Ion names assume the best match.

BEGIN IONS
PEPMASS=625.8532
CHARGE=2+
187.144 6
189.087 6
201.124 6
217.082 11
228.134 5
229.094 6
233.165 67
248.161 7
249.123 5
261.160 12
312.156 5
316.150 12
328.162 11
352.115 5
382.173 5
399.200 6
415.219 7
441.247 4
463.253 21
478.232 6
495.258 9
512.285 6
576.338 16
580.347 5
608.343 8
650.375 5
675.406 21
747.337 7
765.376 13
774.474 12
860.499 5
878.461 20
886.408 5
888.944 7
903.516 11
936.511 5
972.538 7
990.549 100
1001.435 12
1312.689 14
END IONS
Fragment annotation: 248.161 -> y2 +TK, 463.253 -> y4 +SQ, 576.338 -> y5 +L, 675.406 -> y6 +V, 774.474 -> y7 +V, 903.516 -> y8 +E, 990.549 -> y9 +S, 261.160 -> b2 +FI, 972.538 -> y9-H2O, 233.165 -> a2, 189.087 -> int SE-CO, 201.124 -> int IS, 217.082 -> int SE, 316.150 -> int SEV, 415.219 -> int SEVV
Candidate sequences:
#1 FISEVVLSQTK | 0.99
Mods: none
Molecular formula: C57H95N13O18
Calculated mass: 1249.6918 Da
Error: +0.0 ppm
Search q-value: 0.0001
Protein's organism: Saccharomyces cerevisiae
Precursor neutral mass: 1249.692 Da
Residues the ladder does not order: F1-I2, S8-Q9, T10-K11

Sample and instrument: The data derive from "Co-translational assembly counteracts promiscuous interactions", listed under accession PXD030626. Species sampled: Saccharomyces cerevisiae. Sample details: material: affinity pull-down eluate. Protein cleavage by trypsin. Source instrument: Orbitrap Fusion Lumos. The software merged each recognised isotope cluster into one peak at charge 1.